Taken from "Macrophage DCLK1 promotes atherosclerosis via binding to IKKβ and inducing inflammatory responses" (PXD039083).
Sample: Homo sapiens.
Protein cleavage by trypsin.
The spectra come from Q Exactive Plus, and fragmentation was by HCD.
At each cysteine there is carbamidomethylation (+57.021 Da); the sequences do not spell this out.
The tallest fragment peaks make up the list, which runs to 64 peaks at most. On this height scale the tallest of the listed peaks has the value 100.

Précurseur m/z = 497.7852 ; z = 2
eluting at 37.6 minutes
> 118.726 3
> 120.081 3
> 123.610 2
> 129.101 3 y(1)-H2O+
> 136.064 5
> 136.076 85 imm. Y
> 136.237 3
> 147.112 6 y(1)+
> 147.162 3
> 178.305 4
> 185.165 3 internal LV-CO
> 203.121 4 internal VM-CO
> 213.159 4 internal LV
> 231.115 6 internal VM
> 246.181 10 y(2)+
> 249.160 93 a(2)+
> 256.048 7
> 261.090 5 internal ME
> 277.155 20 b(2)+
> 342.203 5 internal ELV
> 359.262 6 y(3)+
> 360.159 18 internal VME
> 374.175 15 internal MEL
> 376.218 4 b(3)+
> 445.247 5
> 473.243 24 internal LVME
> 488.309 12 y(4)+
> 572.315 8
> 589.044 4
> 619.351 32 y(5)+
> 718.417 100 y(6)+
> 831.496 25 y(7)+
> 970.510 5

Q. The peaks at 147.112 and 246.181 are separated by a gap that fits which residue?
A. The gap comes to 99.069. The residue that fits is valine (V), residue mass 99.068.

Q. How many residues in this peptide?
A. It contains 8 residues.

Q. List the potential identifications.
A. YLVMELVK (99%)

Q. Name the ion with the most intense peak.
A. The signal at m/z 718.417 is annotated y(6)+: the last 6 residues (VMELVK), charge 1+.

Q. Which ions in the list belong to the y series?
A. y1, y2, y3, y4, y5, y6 and y7.

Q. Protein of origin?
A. Serine/threonine-protein kinase DCLK1 (DCLK1, O15075), residues 462 to 469.